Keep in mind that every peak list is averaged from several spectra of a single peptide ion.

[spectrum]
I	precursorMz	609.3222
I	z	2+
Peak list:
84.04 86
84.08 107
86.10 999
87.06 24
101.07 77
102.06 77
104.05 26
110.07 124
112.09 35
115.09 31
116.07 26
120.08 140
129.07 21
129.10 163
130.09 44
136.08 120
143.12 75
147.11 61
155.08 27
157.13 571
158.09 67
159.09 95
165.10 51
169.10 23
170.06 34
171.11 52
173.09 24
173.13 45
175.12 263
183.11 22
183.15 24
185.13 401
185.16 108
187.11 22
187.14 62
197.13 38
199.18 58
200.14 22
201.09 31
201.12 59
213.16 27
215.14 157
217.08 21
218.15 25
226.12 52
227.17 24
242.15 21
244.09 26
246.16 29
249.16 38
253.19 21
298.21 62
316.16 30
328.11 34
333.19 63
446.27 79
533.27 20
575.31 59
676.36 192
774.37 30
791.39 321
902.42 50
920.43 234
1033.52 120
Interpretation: ALLEN[Deamidated]TELSAR
P(correct): 99%
Mods: deamidation on N5; Theoretical neutral mass: 1216.6299 Da; Bond coverage: 9 of 10; Source protein: ATP-dependent protease subunit HslV (hslV, P0A7B8); Order taken from the database: A1-L2
Assignments: 86.10 L/I immonium, 157.13 a(2)+, 185.13 b(2)+, 791.39 y(7)+, 175.12 y(1)+, 920.43 y(8)+, 676.36 y(6)+, 1033.52 y(9)+, 84.04 E-H2O immonium, 446.27 y(4)+, 102.06 E immonium, 158.09 y(1)-NH3+, 333.19 y(3)+, 298.21 b(3)+, 201.12 int LS, 575.31 y(5)+, 199.18 int LL-CO, 902.42 y(8)-H2O+, 173.13 int LS-CO, 112.09 R-NH3 immonium, 774.37 y(7)-NH3+, 316.16 y(3)-NH3+, 246.16 y(2)+, 227.17 int LL, 183.11 int LS-H2O, 217.08 int N[Deamidated]T

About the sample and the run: Taxonomy: Escherichia coli. The spectra were recorded with HCD fragmentation.